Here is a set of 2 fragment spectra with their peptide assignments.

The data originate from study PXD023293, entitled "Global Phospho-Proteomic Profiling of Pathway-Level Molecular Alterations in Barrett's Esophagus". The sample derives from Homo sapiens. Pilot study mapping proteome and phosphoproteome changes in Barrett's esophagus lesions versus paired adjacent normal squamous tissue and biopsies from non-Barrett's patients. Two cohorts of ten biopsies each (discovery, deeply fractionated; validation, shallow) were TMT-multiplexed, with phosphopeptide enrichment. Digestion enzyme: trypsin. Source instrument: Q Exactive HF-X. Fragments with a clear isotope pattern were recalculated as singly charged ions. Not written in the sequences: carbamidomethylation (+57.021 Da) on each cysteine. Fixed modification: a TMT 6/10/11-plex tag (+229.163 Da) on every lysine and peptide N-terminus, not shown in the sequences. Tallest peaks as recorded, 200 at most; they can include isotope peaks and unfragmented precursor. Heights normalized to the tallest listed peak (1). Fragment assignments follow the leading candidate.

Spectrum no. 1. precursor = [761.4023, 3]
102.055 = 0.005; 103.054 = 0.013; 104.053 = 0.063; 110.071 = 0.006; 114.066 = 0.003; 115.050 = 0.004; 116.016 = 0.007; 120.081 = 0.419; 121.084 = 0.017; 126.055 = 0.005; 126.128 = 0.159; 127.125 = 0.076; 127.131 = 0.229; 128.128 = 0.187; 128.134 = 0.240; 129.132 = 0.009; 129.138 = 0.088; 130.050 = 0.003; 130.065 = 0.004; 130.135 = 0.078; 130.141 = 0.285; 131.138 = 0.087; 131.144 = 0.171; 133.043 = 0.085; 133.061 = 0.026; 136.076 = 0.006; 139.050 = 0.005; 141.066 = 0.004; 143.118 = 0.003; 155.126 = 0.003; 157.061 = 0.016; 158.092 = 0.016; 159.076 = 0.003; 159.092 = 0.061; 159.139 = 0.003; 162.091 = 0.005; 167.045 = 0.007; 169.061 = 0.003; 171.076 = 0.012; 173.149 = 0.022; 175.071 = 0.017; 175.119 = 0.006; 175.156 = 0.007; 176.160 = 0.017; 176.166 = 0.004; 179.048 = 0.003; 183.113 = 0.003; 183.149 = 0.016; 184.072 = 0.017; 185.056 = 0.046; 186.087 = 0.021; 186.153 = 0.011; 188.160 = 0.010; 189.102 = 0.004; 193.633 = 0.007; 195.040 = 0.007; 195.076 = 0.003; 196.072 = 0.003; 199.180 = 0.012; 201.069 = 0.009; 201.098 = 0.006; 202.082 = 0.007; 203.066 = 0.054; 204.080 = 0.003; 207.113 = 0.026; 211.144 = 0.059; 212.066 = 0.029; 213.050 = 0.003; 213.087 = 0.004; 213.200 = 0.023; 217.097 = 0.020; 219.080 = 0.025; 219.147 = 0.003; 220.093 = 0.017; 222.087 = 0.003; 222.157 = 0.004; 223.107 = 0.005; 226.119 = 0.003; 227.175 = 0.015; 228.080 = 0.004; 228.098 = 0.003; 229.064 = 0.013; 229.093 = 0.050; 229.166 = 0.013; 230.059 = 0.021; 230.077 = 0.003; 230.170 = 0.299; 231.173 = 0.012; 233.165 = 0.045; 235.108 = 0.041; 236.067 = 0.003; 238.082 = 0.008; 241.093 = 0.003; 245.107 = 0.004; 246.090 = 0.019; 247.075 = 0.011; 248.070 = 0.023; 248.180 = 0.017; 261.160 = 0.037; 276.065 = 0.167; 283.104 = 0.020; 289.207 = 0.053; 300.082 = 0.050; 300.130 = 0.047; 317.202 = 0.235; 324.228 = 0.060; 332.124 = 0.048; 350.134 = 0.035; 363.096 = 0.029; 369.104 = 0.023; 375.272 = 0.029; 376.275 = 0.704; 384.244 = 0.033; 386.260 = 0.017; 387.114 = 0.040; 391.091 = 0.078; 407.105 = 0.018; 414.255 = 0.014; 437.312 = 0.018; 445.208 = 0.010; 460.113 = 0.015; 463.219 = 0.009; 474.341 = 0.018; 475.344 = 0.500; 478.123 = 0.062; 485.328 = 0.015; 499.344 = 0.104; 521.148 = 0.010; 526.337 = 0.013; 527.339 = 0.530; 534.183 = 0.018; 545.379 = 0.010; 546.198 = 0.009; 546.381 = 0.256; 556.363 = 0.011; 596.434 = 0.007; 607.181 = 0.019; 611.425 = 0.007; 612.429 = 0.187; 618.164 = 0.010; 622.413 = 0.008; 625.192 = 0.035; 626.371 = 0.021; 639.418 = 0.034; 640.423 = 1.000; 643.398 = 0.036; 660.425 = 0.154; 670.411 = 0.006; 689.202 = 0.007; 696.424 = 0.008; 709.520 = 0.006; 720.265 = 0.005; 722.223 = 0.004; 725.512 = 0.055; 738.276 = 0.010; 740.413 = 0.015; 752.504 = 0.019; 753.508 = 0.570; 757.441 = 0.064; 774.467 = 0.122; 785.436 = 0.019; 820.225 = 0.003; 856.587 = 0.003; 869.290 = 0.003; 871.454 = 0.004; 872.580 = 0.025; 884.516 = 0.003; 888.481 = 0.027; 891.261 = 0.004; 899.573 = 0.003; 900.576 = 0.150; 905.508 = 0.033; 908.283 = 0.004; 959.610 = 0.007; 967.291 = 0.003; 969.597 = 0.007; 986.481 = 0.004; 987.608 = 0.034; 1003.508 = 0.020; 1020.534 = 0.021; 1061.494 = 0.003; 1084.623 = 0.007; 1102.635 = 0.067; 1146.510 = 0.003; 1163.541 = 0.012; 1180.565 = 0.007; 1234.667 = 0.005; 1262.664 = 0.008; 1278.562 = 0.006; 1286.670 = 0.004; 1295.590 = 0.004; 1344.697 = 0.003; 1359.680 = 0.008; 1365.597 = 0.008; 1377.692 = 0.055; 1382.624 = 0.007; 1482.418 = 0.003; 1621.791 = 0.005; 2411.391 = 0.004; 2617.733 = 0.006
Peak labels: 640.423 b(4), 376.275 y(1), 753.508 b(5), 527.339 b(3), 475.344 y(2), 120.081 F immonium, 230.170 cleaved tag, 130.141 reporter ion, 546.381 y(3), 128.134 reporter ion, 317.202 b(1), 127.131 reporter ion, 128.128 reporter ion, 612.429 a(4), 131.144 reporter ion, 276.065 internal-DC, 126.128 reporter ion, 660.425 y(4), 900.576 b(6), 774.467 y(5), 499.344 a(3), 129.138 reporter ion, 131.138 reporter ion, 133.043 C(cam) immonium, 130.135 reporter ion, 391.091 internal-DCD, 127.125 reporter ion, 1102.635 b(8), 757.441 y(5)-NH3, 104.053 M immonium, 478.123 internal-SDCD, 324.228 internal-PLI, 211.144 internal-PL, 1377.692 b(10), 725.512 a(5), 203.066 internal-SD, 289.207 a(1), 229.093 internal-NN, 332.124 internal-FSD-H2O, 300.130 internal-NNA, 185.056 internal-SD-H2O, 233.165 internal-IF-CO, 235.108 internal-FS, 261.160 internal-IF, 643.398 y(4)-NH3, 350.134 internal-FSD, 987.608 b(7), 905.508 y(6), 363.096 internal-SDC, 888.481 y(6)-NH3, 207.113 internal-FS-CO, 872.580 a(6), 219.080 internal-DM-CO, 248.070 internal-DC-CO, 186.087 internal-NA, 1020.534 y(7), 1003.508 y(7)-NH3, 217.097 internal-FS-H2O, 246.090 internal-MN, 407.105 internal-CDM, 437.312 internal-PLII, 121.084 F immonium iso1, 386.260 a(2), 175.071 internal-SD-CO, 158.092 internal-NA-CO, 183.149 internal-PL-CO, 227.175 internal-LI, 414.255 b(2), 231.173 cleaved tag iso1, 1163.541 y(8)-NH3, 199.180 internal-LI-CO, 247.075 internal-DM, 521.148 internal-CDMN, 129.132 reporter ion, 463.219 internal-IFSD, 1359.680 b(10)-H2O, 1365.597 y(10)-NH3, 1262.664 b(9), 622.413 b(4)-H2O, 959.610 a(7), 1180.565 y(8), 1084.623 b(8)-H2O, 969.597 b(7)-H2O, 1382.624 y(10), 201.098 internal-NN-CO, 1278.562 y(9)-NH3, 1234.667 a(9), 1295.590 y(9)
Shortlist:
  SPLIIFSDCDMNNAVK (high)
Molecular formula: C94[13C]8H166N22[15N]2O30S2 | Monoisotopic mass: 2281.1852 Da | Source protein: 4-trimethylaminobutyraldehyde dehydrogenase (ALDH9A1, P49189)

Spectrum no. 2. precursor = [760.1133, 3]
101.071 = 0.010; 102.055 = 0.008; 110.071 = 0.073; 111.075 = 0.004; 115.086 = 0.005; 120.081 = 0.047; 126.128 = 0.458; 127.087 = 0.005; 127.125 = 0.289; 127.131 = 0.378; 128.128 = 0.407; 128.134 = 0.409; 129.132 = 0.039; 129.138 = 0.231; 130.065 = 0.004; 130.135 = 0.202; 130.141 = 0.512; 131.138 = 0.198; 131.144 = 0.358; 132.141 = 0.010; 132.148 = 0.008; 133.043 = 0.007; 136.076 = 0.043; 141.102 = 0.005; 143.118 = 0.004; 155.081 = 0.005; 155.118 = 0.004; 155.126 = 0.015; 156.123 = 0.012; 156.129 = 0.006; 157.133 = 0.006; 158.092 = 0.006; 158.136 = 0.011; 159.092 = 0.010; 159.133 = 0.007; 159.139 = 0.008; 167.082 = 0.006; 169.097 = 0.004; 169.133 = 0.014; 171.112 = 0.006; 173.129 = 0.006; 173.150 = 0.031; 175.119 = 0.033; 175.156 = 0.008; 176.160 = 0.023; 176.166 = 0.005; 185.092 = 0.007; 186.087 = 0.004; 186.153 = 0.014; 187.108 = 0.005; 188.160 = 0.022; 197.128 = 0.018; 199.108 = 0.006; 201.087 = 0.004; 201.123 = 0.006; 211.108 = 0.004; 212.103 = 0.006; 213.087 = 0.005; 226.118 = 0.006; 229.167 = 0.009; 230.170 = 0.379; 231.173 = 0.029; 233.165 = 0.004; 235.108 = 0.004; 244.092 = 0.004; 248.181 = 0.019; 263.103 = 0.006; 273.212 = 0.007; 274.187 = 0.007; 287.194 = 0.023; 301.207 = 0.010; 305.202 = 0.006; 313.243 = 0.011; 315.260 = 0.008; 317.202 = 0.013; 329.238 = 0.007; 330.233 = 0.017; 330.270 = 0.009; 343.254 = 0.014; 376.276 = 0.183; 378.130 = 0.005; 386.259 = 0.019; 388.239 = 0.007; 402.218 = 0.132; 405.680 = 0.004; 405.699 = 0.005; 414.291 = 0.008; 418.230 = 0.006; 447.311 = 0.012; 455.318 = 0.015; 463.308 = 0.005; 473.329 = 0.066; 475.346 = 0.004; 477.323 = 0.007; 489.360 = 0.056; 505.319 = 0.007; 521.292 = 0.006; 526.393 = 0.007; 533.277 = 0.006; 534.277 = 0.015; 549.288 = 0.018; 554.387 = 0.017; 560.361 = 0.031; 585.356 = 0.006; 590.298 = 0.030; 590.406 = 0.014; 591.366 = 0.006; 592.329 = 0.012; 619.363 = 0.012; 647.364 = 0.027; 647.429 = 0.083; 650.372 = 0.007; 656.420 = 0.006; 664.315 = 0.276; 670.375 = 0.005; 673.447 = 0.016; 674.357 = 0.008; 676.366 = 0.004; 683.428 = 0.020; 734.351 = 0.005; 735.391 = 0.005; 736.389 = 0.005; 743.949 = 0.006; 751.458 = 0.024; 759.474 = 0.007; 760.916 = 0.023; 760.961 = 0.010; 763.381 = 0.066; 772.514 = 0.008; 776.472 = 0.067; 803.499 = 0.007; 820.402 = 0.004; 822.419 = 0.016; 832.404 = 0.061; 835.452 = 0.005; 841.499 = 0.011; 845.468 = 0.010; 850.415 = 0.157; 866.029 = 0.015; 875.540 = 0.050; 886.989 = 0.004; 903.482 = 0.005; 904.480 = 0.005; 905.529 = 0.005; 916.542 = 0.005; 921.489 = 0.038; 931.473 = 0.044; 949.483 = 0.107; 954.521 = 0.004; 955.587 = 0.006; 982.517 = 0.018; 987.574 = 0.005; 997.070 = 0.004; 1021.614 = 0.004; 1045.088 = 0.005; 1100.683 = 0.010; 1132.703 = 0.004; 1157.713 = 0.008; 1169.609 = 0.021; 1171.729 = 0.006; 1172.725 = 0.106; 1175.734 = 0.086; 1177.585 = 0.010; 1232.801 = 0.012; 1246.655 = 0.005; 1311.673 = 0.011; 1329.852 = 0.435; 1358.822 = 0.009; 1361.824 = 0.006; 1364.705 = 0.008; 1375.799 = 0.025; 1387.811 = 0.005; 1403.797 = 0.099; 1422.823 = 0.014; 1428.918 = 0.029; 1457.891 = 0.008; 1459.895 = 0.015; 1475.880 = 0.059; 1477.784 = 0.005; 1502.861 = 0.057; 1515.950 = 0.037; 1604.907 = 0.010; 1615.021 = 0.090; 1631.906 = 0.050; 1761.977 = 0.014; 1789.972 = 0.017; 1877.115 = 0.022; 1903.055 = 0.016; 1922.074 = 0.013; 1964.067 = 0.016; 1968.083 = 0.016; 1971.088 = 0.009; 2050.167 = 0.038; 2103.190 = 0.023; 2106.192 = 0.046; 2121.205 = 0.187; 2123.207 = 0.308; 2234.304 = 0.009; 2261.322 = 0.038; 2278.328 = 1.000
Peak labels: 2278.328 p, 130.141 reporter ion, 126.128 reporter ion, 1329.852 y(8), 128.134 reporter ion, 128.128 reporter ion, 230.170 cleaved tag, 127.131 reporter ion, 131.144 reporter ion, 127.125 reporter ion, 664.315 b(4), 129.138 reporter ion, 130.135 reporter ion, 131.138 reporter ion, 376.276 y(1), 850.415 b(6), 402.218 b(2), 949.483 b(7), 1403.797 b(9), 1615.021 y(11), 647.429 y(4), 776.472 y(5), 763.381 b(5), 832.404 b(6)-H2O, 1502.861 b(10), 489.360 y(2), 1631.906 b(11), 875.540 y(6), 120.081 F immonium, 931.473 b(7)-H2O, 129.132 reporter ion, 921.489 a(7), 1515.950 y(10), 1428.918 y(9), 231.173 cleaved tag iso1, 1375.799 a(9), 287.194 b(1), 1877.115 y(13), 683.428 internal-PKVE, 197.128 internal-VP, 549.288 b(3), 554.387 internal-VPK, 1789.972 b(13), 1903.055 b(14), 822.419 a(6), 455.318 internal-PK, 590.406 y(3), 1761.977 a(13), 169.133 internal-VP-CO, 1232.801 y(7), 841.499 internal-PKVEGT, 132.141 reporter ion iso1, 132.148 reporter ion iso1, 102.055 E immonium, 656.420 y(8)-H2O 2+, 263.103 internal-DF, 521.292 a(3), 187.108 internal-VS, 987.574 y(14)-H2O 2+, 378.130 internal-DFD, 735.391 a(5), 235.108 internal-DF-CO, 169.097 internal-VS-H2O
Shortlist:
  GDFDVSVPKVEGTLK (high)
Molecular formula: C95[13C]12H175N20[15N]3O30 | Monoisotopic mass: 2277.3189 Da | Source protein: Neuroblast differentiation-associated protein AHNAK (AHNAK, Q09666)